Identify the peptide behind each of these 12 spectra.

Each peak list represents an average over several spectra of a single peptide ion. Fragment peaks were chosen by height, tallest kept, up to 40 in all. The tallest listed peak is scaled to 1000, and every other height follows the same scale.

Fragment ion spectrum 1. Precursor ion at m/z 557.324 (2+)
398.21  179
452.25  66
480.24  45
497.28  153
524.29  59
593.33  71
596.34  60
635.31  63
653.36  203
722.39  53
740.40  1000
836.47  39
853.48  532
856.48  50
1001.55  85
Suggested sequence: LFISGVVHNK [99%]
Stretches of unproven order: L1-I3, N9-K10
Assignments: 398.21 y3 | 497.28 y4 | 596.34 y5 | 653.36 y6 | 722.39 y7-H2O | 740.40 y7 | 853.48 b8

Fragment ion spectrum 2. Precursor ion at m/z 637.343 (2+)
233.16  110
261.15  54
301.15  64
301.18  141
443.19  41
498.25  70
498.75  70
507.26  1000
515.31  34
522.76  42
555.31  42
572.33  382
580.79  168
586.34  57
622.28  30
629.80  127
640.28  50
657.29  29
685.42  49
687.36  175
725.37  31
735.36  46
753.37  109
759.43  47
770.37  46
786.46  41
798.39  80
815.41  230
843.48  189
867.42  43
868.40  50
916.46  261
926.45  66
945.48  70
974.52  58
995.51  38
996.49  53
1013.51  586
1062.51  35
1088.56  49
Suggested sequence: LFPTQDPTLNK [99%]
Stretches of unproven order: P7-L9, N10-K11
Assignments: 233.16 a2 | 261.15 b2 | 498.25 y9-H2O 2+ | 498.75 y9-H2O 2+ isotope | 507.26 y9 2+ | 555.31 y5-NH3 | 572.33 y5 | 580.79 y10 2+ | 640.28 internal PTQDPT | 687.36 y6 | 798.39 y7-NH3 | 815.41 y7 | 916.46 y8 | 995.51 b9-H2O | 996.49 b9-NH3 | 1013.51 b9

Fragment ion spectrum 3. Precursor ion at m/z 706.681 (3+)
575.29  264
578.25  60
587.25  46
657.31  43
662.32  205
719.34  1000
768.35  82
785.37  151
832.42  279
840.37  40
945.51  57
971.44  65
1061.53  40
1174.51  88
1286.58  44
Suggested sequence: ILGNSGDQWSDLIGSPMATR [90%]
Stretches of unproven order: I1-D7, S10-D11, P16-R20
Assignments: 575.29 y5 | 657.31 b7 | 662.32 y6 | 719.34 y7 | 768.35 b8-NH3 | 785.37 b8 | 832.42 y8 | 945.51 y9 | 971.44 b9 | 1286.58 b12

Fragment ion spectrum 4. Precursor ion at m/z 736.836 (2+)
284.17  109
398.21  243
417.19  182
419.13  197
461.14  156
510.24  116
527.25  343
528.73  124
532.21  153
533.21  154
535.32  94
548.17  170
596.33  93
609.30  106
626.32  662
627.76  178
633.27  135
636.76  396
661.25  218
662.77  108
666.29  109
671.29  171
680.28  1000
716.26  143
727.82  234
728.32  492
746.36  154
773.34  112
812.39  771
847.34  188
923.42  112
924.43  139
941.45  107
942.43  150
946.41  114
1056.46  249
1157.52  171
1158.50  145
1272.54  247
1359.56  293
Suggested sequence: ISDTDEWVENHK [99%]
Stretches of unproven order: H11-K12
Assignments: 284.17 y2 | 398.21 y3 | 417.19 b4 | 419.13 internal SDTD | 461.14 internal DTDE | 527.25 y4 | 528.73 y8 2+ | 532.21 b5 | 609.30 y5-NH3 | 626.32 y5 | 627.76 y10-H2O 2+ | 633.27 a6 | 636.76 y10 2+ | 661.25 b6 | 671.29 y11-H2O 2+ | 680.28 y11 2+ | 727.82 prec-H2O 2+ | 728.32 prec-NH3 2+ | 812.39 y6 | 847.34 b7 | 923.42 y7-H2O | 941.45 y7 | 946.41 b8 | 1056.46 y8 | 1157.52 y9 | 1158.50 y9 isotope | 1272.54 y10 | 1359.56 y11

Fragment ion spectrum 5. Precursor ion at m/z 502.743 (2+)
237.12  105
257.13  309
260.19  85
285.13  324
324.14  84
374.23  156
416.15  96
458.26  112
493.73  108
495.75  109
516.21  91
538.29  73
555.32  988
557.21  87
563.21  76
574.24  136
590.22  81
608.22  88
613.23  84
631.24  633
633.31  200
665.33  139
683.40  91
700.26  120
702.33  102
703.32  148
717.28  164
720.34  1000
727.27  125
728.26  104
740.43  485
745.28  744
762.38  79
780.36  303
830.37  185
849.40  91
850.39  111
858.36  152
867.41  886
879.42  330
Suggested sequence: HFSGSDNLK [99%]
Stretches of unproven order: G4-S5
Assignments: 257.13 a2 | 260.19 y2 | 285.13 b2 | 374.23 y3 | 493.73 prec-H2O 2+ | 516.21 b5 | 613.23 b6-H2O | 631.24 b6 | 633.31 y6 | 702.33 y7-H2O | 703.32 y7-NH3 | 717.28 a7 | 720.34 y7 | 727.27 b7-H2O | 728.26 b7-NH3 | 745.28 b7 | 830.37 a8 | 849.40 y8-H2O | 850.39 y8-NH3 | 858.36 b8 | 867.41 y8

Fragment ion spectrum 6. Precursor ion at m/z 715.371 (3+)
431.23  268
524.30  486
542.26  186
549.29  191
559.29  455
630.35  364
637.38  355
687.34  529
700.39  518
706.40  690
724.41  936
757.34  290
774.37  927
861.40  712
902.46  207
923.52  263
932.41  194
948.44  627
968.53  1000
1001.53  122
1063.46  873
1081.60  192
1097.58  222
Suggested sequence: IPVVDISPFLDSSSQQQQR [99%]
Stretches of unproven order: I1-D5, P8-F9, Q17-R19
Assignments: 431.23 y3 | 524.30 b5 | 542.26 y4-NH3 | 559.29 y4 | 637.38 b6 | 687.34 y5 | 706.40 b7-H2O | 724.41 b7 | 757.34 y6-NH3 | 774.37 y6 | 861.40 y7 | 948.44 y8 | 968.53 b9 | 1063.46 y9 | 1081.60 b10

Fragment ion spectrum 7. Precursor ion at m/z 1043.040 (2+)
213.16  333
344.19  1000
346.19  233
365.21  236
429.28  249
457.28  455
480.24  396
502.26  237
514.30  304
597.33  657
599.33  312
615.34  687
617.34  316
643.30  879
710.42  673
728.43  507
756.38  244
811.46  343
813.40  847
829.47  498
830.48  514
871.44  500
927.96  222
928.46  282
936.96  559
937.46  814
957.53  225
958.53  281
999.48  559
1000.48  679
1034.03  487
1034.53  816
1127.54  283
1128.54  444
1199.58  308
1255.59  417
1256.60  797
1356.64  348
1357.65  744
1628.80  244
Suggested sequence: IVMIGTLTGAQ[Deamidated]WGIYDAFK [99%]
Stretches of unproven order: I1-V2, A17-K19
Assignments: 213.16 b2 | 344.19 b3 | 365.21 y3 | 429.28 a4 | 457.28 b4 | 480.24 y4 | 514.30 b5 | 597.33 b6-H2O | 615.34 b6 | 643.30 y5 | 710.42 b7-H2O | 728.43 b7 | 756.38 y6 | 811.46 b8-H2O | 813.40 y7 | 829.47 b8 | 830.48 b8 isotope | 871.44 y16 2+ | 927.96 y17-H2O 2+ | 928.46 y17-NH3 2+ | 936.96 y17 2+ | 937.46 y17 2+ isotope | 957.53 b10 | 999.48 y8 | 1000.48 y8 isotope | 1034.03 prec-H2O 2+ | 1034.53 prec-NH3 2+ | 1128.54 y9 | 1199.58 y10 | 1255.59 b12-NH3 | 1256.60 y11 | 1357.65 y12 | 1628.80 y15

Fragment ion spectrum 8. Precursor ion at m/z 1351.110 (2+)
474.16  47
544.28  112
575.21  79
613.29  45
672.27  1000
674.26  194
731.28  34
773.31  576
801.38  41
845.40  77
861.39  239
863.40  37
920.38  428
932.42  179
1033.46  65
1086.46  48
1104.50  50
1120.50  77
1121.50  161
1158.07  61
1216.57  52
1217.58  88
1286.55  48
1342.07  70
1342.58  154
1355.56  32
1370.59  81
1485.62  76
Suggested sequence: IMDIASTEAGNIDSYSIFTPTC[Carbamidomethyl]HAS [99%]
Stretches of unproven order: I1-A5, S6-E8, G10-I12, S14-Y15, C22-S25
Assignments: 474.16 y4 | 544.28 b5 | 575.21 y5 | 613.29 b6-H2O | 672.27 y6 | 773.31 y7 | 861.39 b8 | 920.38 y8 | 932.42 b9 | 1033.46 y9 | 1086.46 b11-NH3 | 1120.50 y10 | 1216.57 b12 | 1342.07 prec-H2O 2+ | 1342.58 prec-NH3 2+ | 1370.59 y12 | 1485.62 y13

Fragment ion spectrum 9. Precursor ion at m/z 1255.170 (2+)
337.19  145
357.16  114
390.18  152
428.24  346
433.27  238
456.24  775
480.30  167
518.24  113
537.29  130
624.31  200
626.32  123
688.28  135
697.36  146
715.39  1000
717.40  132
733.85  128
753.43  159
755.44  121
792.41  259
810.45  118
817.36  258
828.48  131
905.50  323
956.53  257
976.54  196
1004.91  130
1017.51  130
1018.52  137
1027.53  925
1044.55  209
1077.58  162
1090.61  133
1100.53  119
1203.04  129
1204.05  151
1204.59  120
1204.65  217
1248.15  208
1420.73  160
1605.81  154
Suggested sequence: IENVPAPAIAIDYWQLPADATLK [90%]
Stretches of unproven order: I1-N3, P5-A6, P7-A8, I11-D12, Y13-W14, P17-K23
Assignments: 337.19 internal PAPA | 357.16 b3 | 428.24 a4 | 456.24 b4 | 624.31 b6 | 697.36 y7-H2O | 715.39 y7 | 792.41 b8 | 810.45 y8-H2O | 828.48 y8 | 905.50 b9 | 956.53 y9 | 976.54 b10 | 1018.52 y19-H2O 2+ | 1027.53 y19 2+ | 1204.65 b12

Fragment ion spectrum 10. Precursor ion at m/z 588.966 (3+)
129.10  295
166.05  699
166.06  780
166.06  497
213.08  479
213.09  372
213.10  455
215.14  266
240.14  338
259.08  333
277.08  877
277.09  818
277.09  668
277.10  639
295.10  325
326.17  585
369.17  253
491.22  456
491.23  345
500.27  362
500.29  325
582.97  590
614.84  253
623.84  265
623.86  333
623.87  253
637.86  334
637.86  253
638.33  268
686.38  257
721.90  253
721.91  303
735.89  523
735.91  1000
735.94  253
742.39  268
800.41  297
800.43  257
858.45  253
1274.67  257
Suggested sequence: LEKEELYNRVPVEM[Oxidation] [90%]
Stretches of unproven order: L1-E4, E5-L6, Y7-V10
Assignments: 166.05 y1 | 215.14 a2 | 277.09 y2-H2O | 295.10 y2 | 326.17 internal PVE | 491.22 y4 | 500.27 b4 | 582.97 prec-H2O 3+ | 637.86 b10 2+ | 686.38 b11 2+ | 735.91 b12 2+ | 742.39 b6 | 800.43 b13 2+ | 1274.67 b10

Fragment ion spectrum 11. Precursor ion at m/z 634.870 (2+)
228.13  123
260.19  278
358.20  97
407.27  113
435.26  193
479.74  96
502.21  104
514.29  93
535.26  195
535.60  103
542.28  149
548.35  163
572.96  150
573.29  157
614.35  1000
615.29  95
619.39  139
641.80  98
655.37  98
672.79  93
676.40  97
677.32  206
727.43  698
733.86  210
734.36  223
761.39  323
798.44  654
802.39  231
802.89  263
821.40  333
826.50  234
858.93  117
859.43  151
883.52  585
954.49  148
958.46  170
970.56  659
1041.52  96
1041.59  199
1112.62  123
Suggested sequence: GVAASGVLPASAIR [99%]
Stretches of unproven order: G1-V2, P9-R14
Assignments: 228.13 b3 | 514.29 a7 | 542.28 b7 | 614.35 y6 | 655.37 b8 | 727.43 y7 | 826.50 y8 | 883.52 y9 | 970.56 y10 | 1041.59 y11 | 1112.62 y12

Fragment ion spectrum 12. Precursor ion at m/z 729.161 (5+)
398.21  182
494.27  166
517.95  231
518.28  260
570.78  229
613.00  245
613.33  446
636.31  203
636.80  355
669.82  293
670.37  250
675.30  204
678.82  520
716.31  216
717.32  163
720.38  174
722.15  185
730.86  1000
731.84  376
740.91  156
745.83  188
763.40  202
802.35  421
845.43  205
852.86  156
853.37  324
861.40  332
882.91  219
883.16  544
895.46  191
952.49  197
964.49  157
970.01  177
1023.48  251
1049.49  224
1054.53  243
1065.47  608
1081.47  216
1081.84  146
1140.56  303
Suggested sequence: ISGLKPGLHGFHVHALGDTTN[Deamidated]GC[Carbamidomethyl]MSTGPHFNPVGK [90%]
Stretches of unproven order: I1-H14, L16-D18, N21-G22, S25-T26, P28-K35
Assignments: 494.27 b14 3+ | 517.95 b15 3+ | 518.28 b15 3+ isotope | 570.78 y11 2+ | 613.00 b18 3+ | 613.33 b18 3+ isotope | 636.31 y12 2+ | 716.31 y13 2+ | 740.91 b14 2+ | 802.35 y15 2+ | 852.86 y16 2+ | 895.46 y8 | 952.49 y9 | 1081.47 y21 2+ | 1140.56 y11

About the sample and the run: Organism of origin: Zea mays. Fragmentation method: CID.